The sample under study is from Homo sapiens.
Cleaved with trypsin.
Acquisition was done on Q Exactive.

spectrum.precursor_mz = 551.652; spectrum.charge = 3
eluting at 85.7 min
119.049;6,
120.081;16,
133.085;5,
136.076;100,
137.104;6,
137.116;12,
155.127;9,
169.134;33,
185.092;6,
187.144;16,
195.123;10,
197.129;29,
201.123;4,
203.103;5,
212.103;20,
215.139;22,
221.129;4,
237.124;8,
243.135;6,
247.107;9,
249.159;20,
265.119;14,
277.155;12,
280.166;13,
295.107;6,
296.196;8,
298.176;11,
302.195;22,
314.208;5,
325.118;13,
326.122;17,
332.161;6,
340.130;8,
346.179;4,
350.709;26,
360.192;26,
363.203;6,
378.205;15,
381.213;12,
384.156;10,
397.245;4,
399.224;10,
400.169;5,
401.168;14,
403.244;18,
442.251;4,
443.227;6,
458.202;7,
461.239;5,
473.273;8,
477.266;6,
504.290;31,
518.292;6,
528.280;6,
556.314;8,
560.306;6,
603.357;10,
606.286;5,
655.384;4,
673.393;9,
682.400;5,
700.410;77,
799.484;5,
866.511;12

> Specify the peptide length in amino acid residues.
Its length is 14 residues.

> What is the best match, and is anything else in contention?
LYTLVTYVPVTTFK[Label:13C(6)15N(2)]
Certainty: secure

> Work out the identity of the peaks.
155.127 y1 | 302.195 y2 | 403.244 y3 | 504.290 y4 | 603.357 y5 | 700.410 y6 | 350.709 y6^2 | 799.484 y7 | 277.155 b2 | 378.205 b3 | 137.116 y1-H2O | 682.400 y6-H2O | 360.192 b3-H2O | 473.273 b4-H2O | 673.393 b6-H2O | 249.159 a2 | 169.134 internal-VP-CO | 185.092 internal-TT-H2O | 187.144 internal-TL-CO | 197.129 internal-VP | 201.123 internal-VT | 203.103 internal-TT | 215.139 internal-TL | 237.124 internal-YT-CO | 247.107 internal-YT-H2O | 265.119 internal-YT | 280.166 internal-PVT-H2O | 296.196 internal-VPV | 298.176 internal-PVT | 314.208 internal-TLV | 397.245 internal-VPVT | 399.224 internal-PVTT | 461.239 internal-TYVP | 120.081 imm F | 136.076 imm Y

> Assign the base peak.
The ion observed at m/z 136.076 is imm Y. It represents the immonium ion of tyrosine.

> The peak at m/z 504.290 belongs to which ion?
The ion observed at m/z 504.290 is y4. It represents the last 4 residues (TTFK), charge 1+.

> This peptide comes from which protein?
Large ribosomal subunit protein eL31 (RPL31, P62899), residues 102 to 115.

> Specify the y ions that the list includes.
y1, y2, y3, y4, y5, y6 and y7.